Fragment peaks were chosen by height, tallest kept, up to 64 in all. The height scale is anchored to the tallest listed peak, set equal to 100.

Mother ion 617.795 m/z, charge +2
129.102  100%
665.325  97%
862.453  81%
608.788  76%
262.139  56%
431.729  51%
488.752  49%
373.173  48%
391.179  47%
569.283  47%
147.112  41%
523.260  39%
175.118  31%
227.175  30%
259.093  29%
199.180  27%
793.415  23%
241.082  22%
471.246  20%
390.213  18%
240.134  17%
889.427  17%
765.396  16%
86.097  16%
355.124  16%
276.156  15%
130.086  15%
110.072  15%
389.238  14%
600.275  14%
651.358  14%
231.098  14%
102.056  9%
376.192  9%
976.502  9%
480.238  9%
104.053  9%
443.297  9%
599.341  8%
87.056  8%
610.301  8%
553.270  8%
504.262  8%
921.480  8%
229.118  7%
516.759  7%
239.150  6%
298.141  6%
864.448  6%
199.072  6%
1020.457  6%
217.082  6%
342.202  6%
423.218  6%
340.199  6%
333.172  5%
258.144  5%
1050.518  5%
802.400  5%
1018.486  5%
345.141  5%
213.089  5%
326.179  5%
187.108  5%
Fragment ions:
mz,ion
175.118,y1
376.192,y3
523.260,y4
651.358,y5
326.179,y5²⁺
765.396,y6
862.453,y7
431.729,y7²⁺
976.502,y8
488.752,y8²⁺
553.270,y9²⁺
259.093,b2
423.218,y7-NH3²⁺
480.238,y8-NH3²⁺
241.082,b2-H2O
355.124,b3-H2O
102.056,a1
231.098,a2
345.141,a3
608.788,precursor-H2O²⁺
340.199,internal-PNK
390.213,internal-NKF
87.056,immonium N
Likeliest peptide: EENPNKFNSR
Confidence: 99%
Modifications: none
Elemental formula: C51H79N17O19
Calculated monoisotopic mass: 1233.5738 Da
Matched intensity: 40%
Backbone bonds with an ion: 8 of 9
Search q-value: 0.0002
Observed mass: 1233.575 Da
Order not shown by the fragments: N8-S9

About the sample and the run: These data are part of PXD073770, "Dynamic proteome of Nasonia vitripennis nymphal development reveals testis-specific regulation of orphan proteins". This sample is of Nasonia vitripennis origin. Proteins were digested with trypsin. Note that the instrument was Q Exactive HF.